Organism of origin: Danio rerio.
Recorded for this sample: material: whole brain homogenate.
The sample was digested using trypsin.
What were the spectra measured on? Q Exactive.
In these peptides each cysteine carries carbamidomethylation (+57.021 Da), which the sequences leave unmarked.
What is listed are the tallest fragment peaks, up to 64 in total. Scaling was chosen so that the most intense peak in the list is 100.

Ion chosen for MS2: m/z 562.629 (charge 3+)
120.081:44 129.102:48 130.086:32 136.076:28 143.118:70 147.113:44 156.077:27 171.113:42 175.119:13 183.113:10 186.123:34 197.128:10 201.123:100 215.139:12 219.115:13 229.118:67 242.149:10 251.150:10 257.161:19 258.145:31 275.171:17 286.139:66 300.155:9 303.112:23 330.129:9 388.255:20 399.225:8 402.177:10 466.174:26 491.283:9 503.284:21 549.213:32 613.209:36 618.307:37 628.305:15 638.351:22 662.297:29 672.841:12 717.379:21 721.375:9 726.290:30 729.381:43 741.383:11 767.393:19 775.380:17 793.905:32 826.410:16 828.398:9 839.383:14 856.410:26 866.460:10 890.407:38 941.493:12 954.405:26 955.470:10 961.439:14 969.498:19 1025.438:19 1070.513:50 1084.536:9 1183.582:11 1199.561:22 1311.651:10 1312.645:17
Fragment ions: a2 201.123; b2 229.118; y1-H2O 129.102; y1 147.113; y12^2+ 729.381; y5 618.307; y13^2+ 793.905; y1-NH3 130.086; y2-NH3 258.145; b7 856.410; y4 503.284; y6 717.379; y3 388.255; b8 969.498; y2-H2O 257.161; y2 275.171; b7-NH3 839.383; y11^2+ 672.841; int(VDD) 330.129
Top hit: VEIERDNLVDDLQK
Estimated probability: 99%
Mods: none; Monoisotopic mass: 1684.8632 Da; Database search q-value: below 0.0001; Protein: Desmin (desma, F1R8W3)